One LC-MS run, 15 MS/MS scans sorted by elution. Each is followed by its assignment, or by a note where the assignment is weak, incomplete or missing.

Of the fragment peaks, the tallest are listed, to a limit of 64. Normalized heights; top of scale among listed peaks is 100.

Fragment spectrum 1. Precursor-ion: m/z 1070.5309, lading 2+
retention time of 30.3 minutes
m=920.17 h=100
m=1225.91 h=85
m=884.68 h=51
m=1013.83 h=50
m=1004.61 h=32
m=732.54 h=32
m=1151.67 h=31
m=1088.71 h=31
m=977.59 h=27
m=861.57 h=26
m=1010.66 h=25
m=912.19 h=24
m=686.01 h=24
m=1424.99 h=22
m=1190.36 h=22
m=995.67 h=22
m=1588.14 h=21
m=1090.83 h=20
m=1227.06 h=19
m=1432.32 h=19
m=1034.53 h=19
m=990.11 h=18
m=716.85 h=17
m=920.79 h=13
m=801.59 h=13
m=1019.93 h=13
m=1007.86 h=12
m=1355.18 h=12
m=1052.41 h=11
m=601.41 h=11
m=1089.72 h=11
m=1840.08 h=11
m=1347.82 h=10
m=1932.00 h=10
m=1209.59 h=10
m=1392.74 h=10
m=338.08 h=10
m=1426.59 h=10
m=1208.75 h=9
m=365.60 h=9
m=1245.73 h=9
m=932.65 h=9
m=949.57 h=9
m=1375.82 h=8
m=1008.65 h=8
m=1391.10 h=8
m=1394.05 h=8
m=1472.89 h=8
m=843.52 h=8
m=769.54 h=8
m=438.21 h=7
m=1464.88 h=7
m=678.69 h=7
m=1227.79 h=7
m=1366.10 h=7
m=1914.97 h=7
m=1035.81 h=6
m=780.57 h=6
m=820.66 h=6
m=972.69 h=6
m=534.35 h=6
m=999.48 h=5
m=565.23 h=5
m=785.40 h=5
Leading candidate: DADAGATNAKHVKEVEEVTR
Estimated confidence: near certain, 99%
Molecular formula: C88H146N28O34 | Calculated mass: 2139.0556 Da | Intensity explained: 45% | Bonds covered: 10 of 19 | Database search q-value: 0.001 | Residues the ladder does not order: D1-A2, G5-A6, T7-N8, A9-K10, V15-R20
Interpreted peaks: 732.54 y6+, 769.54 b9-H2O+, 820.66 y14++, 843.52 y7-H2O+, 861.57 y7+, 884.68 y16++, 920.17 y17++, 972.69 y8-NH3+, 977.59 y18++, 1034.53 b11-H2O+, 1088.71 y9+, 1089.72 y9+ isotope, 1151.67 b12+, 1208.75 y10-NH3+, 1225.91 y10+, 1227.06 y10+ isotope, 1424.99 y12+

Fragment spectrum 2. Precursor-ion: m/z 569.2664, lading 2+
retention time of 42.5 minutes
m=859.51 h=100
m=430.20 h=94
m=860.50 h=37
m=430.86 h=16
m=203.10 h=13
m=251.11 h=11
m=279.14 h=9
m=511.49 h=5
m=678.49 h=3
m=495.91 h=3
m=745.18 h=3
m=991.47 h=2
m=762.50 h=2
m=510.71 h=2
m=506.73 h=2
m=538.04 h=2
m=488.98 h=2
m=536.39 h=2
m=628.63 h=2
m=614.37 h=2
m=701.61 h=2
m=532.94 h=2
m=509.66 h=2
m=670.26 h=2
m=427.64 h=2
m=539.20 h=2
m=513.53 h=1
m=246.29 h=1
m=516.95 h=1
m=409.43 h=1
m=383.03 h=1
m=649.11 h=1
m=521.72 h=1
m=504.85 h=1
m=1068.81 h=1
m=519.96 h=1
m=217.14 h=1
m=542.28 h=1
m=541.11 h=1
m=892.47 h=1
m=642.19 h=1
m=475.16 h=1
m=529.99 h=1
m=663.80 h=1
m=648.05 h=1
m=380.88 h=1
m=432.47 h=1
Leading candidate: FMPSDAGGEVK
Estimated confidence: near certain, 99%
Molecular formula: C49H76N12O17S | Calculated mass: 1136.5172 Da | Intensity explained: 74% | Bonds covered: 4 of 10 | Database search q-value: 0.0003 | Residues the ladder does not order: S4-V10
Interpreted peaks: 251.11 a2+, 279.14 b2+, 430.20 y9++, 495.91 y10++, 762.50 y8+, 859.51 y9+, 860.50 y9+ isotope, 991.47 b10+

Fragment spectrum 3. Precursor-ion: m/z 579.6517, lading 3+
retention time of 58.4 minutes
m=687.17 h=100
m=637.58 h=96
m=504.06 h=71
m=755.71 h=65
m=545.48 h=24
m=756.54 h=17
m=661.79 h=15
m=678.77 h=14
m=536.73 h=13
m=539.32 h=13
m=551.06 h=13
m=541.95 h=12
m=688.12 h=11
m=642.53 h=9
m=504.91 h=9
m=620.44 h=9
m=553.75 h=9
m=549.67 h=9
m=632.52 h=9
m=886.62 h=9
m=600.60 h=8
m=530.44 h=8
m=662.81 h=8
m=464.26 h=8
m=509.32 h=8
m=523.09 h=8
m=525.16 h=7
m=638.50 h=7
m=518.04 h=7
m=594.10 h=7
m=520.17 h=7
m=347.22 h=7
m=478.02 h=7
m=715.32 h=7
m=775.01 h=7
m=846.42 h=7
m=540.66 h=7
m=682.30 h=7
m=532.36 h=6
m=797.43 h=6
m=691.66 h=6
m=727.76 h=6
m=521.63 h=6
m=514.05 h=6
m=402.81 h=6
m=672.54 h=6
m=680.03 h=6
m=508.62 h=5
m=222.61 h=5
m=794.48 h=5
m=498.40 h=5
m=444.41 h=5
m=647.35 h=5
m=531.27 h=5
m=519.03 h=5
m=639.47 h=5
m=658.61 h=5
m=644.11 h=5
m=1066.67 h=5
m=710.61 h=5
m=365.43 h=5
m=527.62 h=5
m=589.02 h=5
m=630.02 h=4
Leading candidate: NLHVLAVGESTGDLRR
Estimated confidence: very likely, 90%
Molecular formula: C73H125N25O24 | Calculated mass: 1735.9329 Da | Intensity explained: 50% | Bonds covered: 6 of 15 | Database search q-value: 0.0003 | Residues the ladder does not order: L5-A6, V7-D13, L14-R16
Interpreted peaks: 347.22 b3-H2O+, 444.41 y3+, 464.26 b4+, 504.06 y14+++, 541.95 y15+++, 545.48 y10++, 620.44 a6+, 637.58 y12++, 647.35 b13++, 687.17 y13++, 755.71 y14++

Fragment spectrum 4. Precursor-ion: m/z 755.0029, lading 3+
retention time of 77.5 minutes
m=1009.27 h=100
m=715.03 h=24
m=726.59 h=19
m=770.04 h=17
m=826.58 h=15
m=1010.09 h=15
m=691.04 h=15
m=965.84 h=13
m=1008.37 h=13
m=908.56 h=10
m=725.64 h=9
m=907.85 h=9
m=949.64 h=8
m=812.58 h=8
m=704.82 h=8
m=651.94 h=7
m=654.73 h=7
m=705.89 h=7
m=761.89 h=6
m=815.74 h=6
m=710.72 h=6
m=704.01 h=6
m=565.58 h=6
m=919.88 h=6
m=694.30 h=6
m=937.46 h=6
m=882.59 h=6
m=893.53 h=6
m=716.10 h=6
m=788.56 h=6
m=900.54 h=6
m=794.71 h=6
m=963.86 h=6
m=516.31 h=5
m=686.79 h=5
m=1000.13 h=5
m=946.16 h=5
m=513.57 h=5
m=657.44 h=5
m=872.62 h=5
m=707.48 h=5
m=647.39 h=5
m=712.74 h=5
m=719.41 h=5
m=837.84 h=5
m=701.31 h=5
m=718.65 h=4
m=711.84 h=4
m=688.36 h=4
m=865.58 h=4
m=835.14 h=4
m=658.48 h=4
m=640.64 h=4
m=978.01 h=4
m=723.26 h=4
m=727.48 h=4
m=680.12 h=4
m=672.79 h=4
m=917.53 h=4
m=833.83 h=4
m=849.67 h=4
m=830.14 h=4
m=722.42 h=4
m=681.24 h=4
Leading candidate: FVSDYLSASVENEDDGGRM[+15.9949]R
Estimated confidence: very likely, 90%
Molecular formula: C93H143N27O37S | Calculated mass: 2261.9859 Da | Intensity explained: 37% | Bonds covered: 6 of 19 | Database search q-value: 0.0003 | Residues the ladder does not order: F1-V2, L6-S7, S9-R20
Interpreted peaks: 691.04 y12++, 726.59 y13++, 770.04 y14++ or b14-H2O++, 812.58 b7+, 826.58 y15++, 907.85 y16++, 965.84 y17++, 1009.27 y18++

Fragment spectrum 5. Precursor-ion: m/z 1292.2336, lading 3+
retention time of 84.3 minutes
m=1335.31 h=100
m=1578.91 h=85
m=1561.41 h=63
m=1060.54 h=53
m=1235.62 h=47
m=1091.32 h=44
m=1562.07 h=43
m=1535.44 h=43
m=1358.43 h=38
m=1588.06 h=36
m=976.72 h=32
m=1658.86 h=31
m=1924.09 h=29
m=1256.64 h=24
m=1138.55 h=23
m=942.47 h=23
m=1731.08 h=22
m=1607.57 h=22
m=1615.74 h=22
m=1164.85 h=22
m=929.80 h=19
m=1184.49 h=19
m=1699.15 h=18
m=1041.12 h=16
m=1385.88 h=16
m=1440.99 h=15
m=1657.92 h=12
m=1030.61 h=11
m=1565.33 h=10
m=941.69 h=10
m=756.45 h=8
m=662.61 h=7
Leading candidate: AADSTDSASTAETAATDEVEADGSDDLDHPPAVSSAIER
Estimated confidence: toss-up, 60%
Alternative assignments: other - toss-up, 40%
Interpreted peaks: 662.61 y6+, 929.80 y9+, 976.72 y19++, 1041.12 y20++, 1535.44 y30++, 1578.91 y31++, 1607.57 b33++, 1657.92 y33++

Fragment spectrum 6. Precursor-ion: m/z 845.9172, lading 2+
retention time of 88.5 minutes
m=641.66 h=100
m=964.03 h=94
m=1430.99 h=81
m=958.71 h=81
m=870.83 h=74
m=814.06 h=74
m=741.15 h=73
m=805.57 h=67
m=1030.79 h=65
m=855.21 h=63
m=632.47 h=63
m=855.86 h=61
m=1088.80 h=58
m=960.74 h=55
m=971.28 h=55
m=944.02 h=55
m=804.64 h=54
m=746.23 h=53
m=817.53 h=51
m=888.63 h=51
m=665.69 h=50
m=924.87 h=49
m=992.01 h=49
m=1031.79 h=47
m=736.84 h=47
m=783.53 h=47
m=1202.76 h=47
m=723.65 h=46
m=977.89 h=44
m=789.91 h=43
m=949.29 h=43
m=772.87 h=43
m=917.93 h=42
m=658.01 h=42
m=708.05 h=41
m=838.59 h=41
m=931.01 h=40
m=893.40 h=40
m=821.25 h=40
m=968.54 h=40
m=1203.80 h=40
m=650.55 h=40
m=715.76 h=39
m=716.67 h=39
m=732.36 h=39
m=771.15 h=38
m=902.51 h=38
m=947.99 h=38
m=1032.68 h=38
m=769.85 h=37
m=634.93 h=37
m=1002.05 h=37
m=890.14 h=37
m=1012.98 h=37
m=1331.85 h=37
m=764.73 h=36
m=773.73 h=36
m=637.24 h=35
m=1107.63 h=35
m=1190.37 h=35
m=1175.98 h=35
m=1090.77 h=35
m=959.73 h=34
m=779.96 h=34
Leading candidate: DM[+15.9949]GQTIAAGKVLEVNE
Estimated confidence: very likely, 85%
Alternative assignments: other - long shot, 15%
Molecular formula: C70H119N19O27S | Calculated mass: 1689.8244 Da | Intensity explained: 7% | Bonds covered: 3 of 15 | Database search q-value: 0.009 | Residues the ladder does not order: D1-A7, G9-V11, L12-E16
Interpreted peaks: 804.64 b8+, 958.71 y9+, 959.73 y9+ isotope, 1088.80 b11+

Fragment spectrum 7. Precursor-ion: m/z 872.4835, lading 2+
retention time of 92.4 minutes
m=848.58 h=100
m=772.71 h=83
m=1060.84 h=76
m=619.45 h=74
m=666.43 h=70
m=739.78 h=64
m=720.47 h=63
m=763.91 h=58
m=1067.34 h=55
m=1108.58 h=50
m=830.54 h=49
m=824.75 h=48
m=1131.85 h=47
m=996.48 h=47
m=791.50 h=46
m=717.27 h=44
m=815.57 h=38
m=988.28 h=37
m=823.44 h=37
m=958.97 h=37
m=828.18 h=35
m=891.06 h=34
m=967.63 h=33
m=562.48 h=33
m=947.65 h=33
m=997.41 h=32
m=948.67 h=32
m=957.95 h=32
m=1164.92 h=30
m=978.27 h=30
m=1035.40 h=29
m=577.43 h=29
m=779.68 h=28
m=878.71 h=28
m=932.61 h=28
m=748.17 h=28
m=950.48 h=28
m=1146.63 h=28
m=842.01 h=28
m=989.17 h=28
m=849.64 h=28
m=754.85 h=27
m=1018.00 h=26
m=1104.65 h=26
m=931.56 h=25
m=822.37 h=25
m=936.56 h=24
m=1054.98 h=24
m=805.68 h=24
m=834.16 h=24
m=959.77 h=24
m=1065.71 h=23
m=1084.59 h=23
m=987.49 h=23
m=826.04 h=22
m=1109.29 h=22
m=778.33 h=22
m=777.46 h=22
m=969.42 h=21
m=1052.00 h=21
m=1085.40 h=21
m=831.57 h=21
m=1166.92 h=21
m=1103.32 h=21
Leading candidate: SIPTTIALVGATGGAGTTR
Estimated confidence: near certain, 99%
Molecular formula: C74H130N22O26 | Calculated mass: 1742.9527 Da | Intensity explained: 28% | Bonds covered: 9 of 18 | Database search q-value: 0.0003 | Residues the ladder does not order: S1-I2, P3-I6, G14-R19
Interpreted peaks: 562.48 y6+, 619.45 y7+, 720.47 y8+, 772.71 y17++, 779.68 b8-H2O+, 791.50 y9+, 848.58 y10+, 849.64 y10+ isotope, 878.71 b9-H2O+, 947.65 y11+, 1060.84 y12+, 1131.85 y13+

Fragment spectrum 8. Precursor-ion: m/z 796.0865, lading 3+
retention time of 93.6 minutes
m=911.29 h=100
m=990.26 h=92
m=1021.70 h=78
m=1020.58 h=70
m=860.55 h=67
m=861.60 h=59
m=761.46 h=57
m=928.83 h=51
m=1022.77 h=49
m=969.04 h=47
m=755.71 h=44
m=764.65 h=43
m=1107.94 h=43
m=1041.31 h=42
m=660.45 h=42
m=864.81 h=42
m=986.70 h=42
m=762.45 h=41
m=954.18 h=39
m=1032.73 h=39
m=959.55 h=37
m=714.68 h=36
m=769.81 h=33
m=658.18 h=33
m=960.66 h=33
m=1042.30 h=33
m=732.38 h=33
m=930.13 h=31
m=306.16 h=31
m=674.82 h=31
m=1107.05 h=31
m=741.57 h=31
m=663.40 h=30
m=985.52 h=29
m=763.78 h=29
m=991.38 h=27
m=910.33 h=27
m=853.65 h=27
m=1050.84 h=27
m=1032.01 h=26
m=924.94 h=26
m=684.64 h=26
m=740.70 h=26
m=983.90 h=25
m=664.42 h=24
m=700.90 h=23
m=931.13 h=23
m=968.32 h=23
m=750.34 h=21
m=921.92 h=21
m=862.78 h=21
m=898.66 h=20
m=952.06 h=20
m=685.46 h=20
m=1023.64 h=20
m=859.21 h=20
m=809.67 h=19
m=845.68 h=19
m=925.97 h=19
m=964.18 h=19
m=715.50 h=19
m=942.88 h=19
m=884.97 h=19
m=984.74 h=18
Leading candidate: ASTKVLNGIEEGDLVVTDEAGIR
Estimated confidence: near certain, 99%
Molecular formula: C101H172N28O38 | Calculated mass: 2385.2387 Da | Intensity explained: 19% | Bonds covered: 8 of 22 | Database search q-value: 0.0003 | Residues the ladder does not order: A1-D13, E19-A20, G21-I22
Interpreted peaks: 658.18 b13++, 660.45 y6+, 714.68 b14++, 761.46 y7+, 860.55 y8+, 884.97 y17-H2O++, 921.92 b18++, 959.55 y9+, 1021.70 b20++, 1107.05 b22++

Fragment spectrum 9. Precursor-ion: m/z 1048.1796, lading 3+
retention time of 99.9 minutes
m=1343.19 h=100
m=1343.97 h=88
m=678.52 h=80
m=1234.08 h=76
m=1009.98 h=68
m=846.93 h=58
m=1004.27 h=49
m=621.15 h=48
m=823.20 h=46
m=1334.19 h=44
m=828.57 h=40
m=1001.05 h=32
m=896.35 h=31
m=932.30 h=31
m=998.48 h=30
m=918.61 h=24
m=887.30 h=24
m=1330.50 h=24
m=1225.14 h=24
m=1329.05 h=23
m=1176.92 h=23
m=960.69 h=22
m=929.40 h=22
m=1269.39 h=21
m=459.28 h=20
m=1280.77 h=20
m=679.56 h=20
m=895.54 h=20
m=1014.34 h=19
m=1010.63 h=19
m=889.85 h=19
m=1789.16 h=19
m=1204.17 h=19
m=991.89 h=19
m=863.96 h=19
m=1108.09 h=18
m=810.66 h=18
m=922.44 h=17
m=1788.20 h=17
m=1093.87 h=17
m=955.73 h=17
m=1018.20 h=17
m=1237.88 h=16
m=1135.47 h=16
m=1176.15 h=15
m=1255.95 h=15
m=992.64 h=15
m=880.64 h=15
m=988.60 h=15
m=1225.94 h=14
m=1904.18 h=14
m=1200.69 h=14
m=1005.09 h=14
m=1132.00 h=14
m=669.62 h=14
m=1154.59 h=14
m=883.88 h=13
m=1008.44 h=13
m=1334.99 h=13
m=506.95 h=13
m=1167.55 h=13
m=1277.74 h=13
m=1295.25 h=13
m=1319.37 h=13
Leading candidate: RLREGTDALLDDLGEAHHTLHDAFPVED
Estimated confidence: very likely, 90%
Molecular formula: C135H208N40O47 | Calculated mass: 3141.5116 Da | Intensity explained: 29% | Bonds covered: 11 of 27 | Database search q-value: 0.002 | Residues the ladder does not order: R1-D7, A8-L9, L10-D11, L13-H17, H18-L20, P25-E27
Interpreted peaks: 459.28 y4+, 506.95 b9++, 621.15 b11++, 678.52 b12++, 823.20 b22+++, 828.57 b7+, 929.40 y8+, 932.30 b17++, 1004.27 b27+++, 1176.15 b21++, 1234.08 b22++, 1269.39 b23++, 1280.77 y11+

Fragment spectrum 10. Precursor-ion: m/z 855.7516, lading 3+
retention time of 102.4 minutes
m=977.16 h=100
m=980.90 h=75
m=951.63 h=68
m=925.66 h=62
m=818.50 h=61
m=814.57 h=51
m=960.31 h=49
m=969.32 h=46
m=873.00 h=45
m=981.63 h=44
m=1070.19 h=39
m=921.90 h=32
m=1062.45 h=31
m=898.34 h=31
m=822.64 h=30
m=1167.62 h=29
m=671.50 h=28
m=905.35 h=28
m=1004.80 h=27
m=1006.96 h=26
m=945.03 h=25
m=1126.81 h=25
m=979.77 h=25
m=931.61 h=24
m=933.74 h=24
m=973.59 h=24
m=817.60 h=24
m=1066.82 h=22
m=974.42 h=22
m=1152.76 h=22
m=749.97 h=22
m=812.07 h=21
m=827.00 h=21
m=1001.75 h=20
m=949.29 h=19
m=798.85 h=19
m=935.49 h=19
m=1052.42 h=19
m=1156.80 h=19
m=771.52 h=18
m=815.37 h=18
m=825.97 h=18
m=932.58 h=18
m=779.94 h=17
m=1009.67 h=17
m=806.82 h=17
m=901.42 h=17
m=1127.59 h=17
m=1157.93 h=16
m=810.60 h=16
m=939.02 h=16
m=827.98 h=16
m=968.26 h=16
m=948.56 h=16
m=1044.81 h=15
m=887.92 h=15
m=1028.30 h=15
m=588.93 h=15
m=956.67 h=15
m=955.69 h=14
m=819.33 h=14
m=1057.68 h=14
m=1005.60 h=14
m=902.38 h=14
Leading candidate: ITVEDAAAADRM[+15.9949]FNILM[+15.9949]GDAVGPR
Estimated confidence: very likely, 90%
Molecular formula: C108H177N31O37S2 | Calculated mass: 2564.2363 Da | Intensity explained: 21% | Bonds covered: 10 of 23 | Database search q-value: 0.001 | Residues the ladder does not order: I1-V3, A9-N14, G18-R24
Interpreted peaks: 671.50 y7+, 771.52 b8+, 818.50 y8+, 819.33 y8+ isotope, 898.34 y16++, 931.61 y9+, 932.58 y9+ isotope, 933.74 y17++, 969.32 y18++, 1004.80 y19++, 1044.81 y10+, 1062.45 y20++, 1126.81 y21++

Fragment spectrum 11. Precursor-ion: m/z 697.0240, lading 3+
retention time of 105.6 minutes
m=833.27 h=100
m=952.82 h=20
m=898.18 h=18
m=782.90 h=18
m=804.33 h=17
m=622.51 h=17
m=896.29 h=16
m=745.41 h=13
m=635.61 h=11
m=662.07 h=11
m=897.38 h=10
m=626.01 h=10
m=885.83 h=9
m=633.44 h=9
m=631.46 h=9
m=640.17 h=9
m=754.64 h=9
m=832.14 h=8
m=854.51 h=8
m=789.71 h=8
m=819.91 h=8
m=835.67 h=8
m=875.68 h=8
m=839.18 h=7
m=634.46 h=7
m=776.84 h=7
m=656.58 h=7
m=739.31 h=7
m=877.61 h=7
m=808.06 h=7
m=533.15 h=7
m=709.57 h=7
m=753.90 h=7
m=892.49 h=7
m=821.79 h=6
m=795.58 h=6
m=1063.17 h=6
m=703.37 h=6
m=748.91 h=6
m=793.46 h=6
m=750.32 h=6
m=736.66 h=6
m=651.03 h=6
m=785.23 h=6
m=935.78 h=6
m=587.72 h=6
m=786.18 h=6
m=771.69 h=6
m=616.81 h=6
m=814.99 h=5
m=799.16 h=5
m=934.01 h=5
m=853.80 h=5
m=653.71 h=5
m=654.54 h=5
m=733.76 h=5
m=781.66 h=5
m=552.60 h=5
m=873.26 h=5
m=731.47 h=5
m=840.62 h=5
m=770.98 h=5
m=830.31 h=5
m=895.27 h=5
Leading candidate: [-17.0265]-QIAEGDELWIELPEKHAK
Estimated confidence: very likely, 85%
Alternative assignments: other - long shot, 15%
Molecular formula: C95H145N23O30 | Calculated mass: 2088.0528 Da | Intensity explained: 21% | Bonds covered: 3 of 17 | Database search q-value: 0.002 | Residues the ladder does not order: Q1-I2, A3-E4, G5-L8, W9-K18
Interpreted peaks: 622.51 y16+++, 626.01 y10++, 833.27 y14++

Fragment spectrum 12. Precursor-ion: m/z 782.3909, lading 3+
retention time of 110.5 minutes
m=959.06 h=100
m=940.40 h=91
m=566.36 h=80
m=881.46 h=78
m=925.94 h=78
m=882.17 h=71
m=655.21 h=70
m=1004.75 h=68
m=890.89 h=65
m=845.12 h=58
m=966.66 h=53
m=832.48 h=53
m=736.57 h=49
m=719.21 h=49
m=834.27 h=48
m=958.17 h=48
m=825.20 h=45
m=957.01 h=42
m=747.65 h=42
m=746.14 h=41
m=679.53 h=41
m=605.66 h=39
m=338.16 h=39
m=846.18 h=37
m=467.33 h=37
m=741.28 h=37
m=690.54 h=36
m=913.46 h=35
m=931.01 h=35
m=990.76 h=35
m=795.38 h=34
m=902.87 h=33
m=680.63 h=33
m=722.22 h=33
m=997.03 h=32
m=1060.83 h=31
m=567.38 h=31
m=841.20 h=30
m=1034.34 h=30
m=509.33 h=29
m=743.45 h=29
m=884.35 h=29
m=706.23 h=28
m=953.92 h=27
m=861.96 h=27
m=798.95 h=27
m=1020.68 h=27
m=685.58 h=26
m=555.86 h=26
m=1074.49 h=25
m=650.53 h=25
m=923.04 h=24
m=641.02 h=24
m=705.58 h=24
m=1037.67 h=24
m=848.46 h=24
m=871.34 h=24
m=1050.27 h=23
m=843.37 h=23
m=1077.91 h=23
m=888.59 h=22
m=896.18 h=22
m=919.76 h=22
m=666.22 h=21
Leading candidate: DLGGTVHSVDEVVAGETLVEYR
Estimated confidence: very likely, 90%
Molecular formula: C101H161N27O37 | Calculated mass: 2344.1547 Da | Intensity explained: 35% | Bonds covered: 9 of 21 | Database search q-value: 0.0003 | Residues the ladder does not order: D1-E11, E16-T17, Y21-R22
Interpreted peaks: 338.16 y2+, 467.33 y3+, 555.86 b11++, 566.36 y4+, 567.38 y4+ isotope, 605.66 b12++, 655.21 b13++, 679.53 y5+, 690.54 b14++, 719.21 b15++, 834.27 b17++, 848.46 b9-H2O+, 890.89 b18++, 940.40 b19++, 966.66 y8+, 1004.75 b20++, 1020.68 y9-NH3+, 1037.67 y9+, 1050.27 y20-H2O++

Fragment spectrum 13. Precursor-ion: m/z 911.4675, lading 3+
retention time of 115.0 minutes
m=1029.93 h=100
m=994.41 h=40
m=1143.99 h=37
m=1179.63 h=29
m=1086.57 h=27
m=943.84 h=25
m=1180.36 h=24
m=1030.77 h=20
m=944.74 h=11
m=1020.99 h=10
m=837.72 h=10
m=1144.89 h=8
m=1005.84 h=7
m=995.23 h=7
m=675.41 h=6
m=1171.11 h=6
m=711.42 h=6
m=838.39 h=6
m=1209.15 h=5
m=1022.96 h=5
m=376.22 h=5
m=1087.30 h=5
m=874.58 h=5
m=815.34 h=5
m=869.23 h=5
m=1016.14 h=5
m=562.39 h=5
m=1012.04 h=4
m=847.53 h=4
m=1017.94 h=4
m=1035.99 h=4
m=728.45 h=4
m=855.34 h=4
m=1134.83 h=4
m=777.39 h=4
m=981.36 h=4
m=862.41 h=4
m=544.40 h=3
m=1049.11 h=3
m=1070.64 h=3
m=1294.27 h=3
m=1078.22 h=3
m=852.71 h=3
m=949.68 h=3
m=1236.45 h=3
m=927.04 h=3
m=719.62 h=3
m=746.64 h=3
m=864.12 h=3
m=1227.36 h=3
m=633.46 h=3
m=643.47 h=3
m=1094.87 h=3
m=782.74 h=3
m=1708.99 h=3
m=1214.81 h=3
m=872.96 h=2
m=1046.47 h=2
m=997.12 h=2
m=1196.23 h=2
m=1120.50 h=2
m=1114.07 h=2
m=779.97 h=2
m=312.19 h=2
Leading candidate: M[+15.9949]DIADIATPDFIEVDVNERLGKVR
Estimated confidence: very likely, 90%
Molecular formula: C118H194N32O40S | Calculated mass: 2731.3851 Da | Intensity explained: 51% | Bonds covered: 8 of 23 | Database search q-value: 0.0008 | Residues the ladder does not order: M1-I3, P9-D10, F11-D15, V16-R24
Interpreted peaks: 376.22 b3+, 562.39 b5+, 675.41 b6+, 837.72 y14++, 847.53 b8+, 943.84 y16++, 994.41 y17++, 1020.99 y18-H2O++ or y18-NH3++, 1029.93 y18++, 1070.64 y9+, 1086.57 y19++, 1143.99 y20++

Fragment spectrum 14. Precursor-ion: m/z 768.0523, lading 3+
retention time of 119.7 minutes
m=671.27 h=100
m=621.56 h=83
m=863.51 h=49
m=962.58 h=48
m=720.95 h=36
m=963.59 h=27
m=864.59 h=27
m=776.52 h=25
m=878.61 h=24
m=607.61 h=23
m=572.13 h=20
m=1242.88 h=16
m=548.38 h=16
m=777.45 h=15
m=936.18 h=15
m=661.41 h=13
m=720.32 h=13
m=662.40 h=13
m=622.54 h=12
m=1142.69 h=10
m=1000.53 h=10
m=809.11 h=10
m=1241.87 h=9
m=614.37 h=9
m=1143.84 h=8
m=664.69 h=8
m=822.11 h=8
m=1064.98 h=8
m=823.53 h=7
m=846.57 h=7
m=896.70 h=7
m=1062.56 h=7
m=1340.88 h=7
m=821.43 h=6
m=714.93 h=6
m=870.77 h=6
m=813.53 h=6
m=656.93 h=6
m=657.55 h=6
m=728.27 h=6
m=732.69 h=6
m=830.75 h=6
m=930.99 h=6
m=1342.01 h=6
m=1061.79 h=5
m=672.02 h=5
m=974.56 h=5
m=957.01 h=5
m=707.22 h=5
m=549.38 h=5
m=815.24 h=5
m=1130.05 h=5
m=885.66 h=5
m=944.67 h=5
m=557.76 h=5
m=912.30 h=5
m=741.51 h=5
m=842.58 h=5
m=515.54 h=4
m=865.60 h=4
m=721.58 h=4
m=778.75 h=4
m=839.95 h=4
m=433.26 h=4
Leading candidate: AISEVRDIEEVVVSDLDEER
Estimated confidence: near certain, 99%
Molecular formula: C96H160N26O39 | Calculated mass: 2301.1336 Da | Intensity explained: 58% | Bonds covered: 8 of 19 | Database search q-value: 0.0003 | Residues the ladder does not order: A1-E10, E18-R20
Interpreted peaks: 433.26 y3+, 548.38 y4+, 549.38 y4+ isotope, 572.13 b10++ or y10-H2O++, 621.56 b11++, 661.41 y5+, 671.27 b12++, 720.32 b13++, 776.52 y6+, 777.45 y6+ isotope, 846.57 y7-NH3+, 863.51 y7+, 864.59 y7+ isotope, 962.58 y8+, 963.59 y8+ isotope, 1142.69 b10+, 1143.84 b10+ isotope, 1241.87 b11+, 1340.88 b12+, 1342.01 b12+ isotope

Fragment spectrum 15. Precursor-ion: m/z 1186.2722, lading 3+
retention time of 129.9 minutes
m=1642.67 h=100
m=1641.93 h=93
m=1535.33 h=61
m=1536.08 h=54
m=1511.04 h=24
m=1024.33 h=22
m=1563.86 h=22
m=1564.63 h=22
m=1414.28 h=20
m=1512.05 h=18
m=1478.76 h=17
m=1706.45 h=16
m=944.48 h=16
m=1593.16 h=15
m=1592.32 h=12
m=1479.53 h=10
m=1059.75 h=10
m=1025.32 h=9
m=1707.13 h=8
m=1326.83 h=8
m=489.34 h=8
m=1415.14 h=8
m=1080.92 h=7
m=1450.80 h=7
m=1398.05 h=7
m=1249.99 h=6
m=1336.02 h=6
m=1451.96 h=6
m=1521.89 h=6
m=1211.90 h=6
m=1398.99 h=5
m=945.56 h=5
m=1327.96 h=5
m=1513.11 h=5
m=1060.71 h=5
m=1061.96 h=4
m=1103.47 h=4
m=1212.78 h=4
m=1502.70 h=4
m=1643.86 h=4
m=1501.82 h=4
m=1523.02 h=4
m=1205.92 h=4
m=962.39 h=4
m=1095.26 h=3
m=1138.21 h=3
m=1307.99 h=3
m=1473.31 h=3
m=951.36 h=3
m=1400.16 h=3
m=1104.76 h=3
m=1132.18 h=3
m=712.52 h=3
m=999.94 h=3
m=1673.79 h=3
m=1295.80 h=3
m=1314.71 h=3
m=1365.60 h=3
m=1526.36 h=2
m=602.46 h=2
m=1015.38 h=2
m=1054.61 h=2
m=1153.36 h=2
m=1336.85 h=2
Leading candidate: LVETIGTERVLDALPDEALADYLDGRELGGVEQ
Estimated confidence: very likely, 90%
Molecular formula: C154H250N40O56 | Calculated mass: 3555.7944 Da | Intensity explained: 24% | Bonds covered: 11 of 32 | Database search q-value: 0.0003 | Residues the ladder does not order: L1-L11, P15-A18, D21-L23, G25-E27, G29-Q33
Interpreted peaks: 489.34 y5+, 602.46 y6+, 944.48 y9+, 945.56 y9+ isotope, 962.39 b18++, 1024.33 y19++, 1059.75 y10+, 1060.71 y10+ isotope, 1211.90 b11+, 1212.78 b11+ isotope, 1249.99 b23++, 1326.83 b12+, 1327.96 b12+ isotope, 1398.05 b13+, 1398.99 b13+ isotope, 1450.80 y13+, 1451.96 y13+ isotope, 1511.04 b14+, 1512.05 b14+ isotope, 1521.89 y14+, 1523.02 y14+ isotope

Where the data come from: Taxonomy: Haloferax volcanii. Experimental condition: material: cytoplasmic extract, nickel affinity eluate; extract: His6-tag co-affinity isolation, tryptic digest. The digestion used trypsin. How were the spectra acquired? On LTQ Orbitrap Velos, using CID. Fragment tolerance: 0.5 m/z.